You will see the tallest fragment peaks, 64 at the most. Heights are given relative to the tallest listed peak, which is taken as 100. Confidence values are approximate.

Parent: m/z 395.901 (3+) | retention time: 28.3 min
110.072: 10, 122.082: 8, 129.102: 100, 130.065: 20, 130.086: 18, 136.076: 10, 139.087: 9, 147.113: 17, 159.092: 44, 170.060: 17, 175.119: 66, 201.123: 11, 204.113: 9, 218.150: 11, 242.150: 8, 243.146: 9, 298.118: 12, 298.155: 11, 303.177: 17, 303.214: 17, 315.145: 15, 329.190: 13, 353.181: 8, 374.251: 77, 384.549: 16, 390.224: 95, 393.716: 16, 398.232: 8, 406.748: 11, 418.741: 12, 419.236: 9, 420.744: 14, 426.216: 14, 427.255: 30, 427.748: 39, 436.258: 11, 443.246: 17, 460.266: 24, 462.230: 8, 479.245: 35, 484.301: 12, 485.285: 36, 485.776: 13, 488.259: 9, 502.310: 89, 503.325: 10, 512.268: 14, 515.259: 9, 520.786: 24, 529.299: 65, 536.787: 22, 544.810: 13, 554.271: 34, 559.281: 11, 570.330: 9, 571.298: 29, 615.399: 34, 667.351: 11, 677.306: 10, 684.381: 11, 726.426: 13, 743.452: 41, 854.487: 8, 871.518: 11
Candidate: KWQQLQAKR
P(correct): 99%
Mods: none | Monoisotopic mass: 1184.6778 Da | Backbone bonds with an ion: 8 of 8 | Protein: Pre-mRNA-processing-splicing factor 8 (PRPF8, Q6P2Q9) | Position in protein: 36-44 | Neutral mass: 1184.681 Da
Marked peaks: {"precursor-NH3^3+": 390.22, "y4": 502.31, "y3": 374.25, "y1": 175.12, "y8^2+": 529.30, "immonium W": 159.09, "y6": 743.45, "y7-NH3^2+": 427.75, "y4-NH3": 485.29, "y5": 615.40, "b4-NH3": 554.27, "b4": 571.30, "y8-NH3^2+": 520.79, "y2": 303.21, "internal WQ": 315.15, "b3-NH3": 426.22, "y6-NH3": 726.43, "y4-H2O": 484.30, "b5-NH3": 667.35, "b2-NH3": 298.16, "b5": 684.38, "y7^2+": 436.26, "y7": 871.52, "y4-NH3^2+": 243.15, "internal QL": 242.15, "y7-NH3": 854.49}

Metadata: Sample from Homo sapiens. Peptides were generated by digestion with trypsin. These are HCD spectra.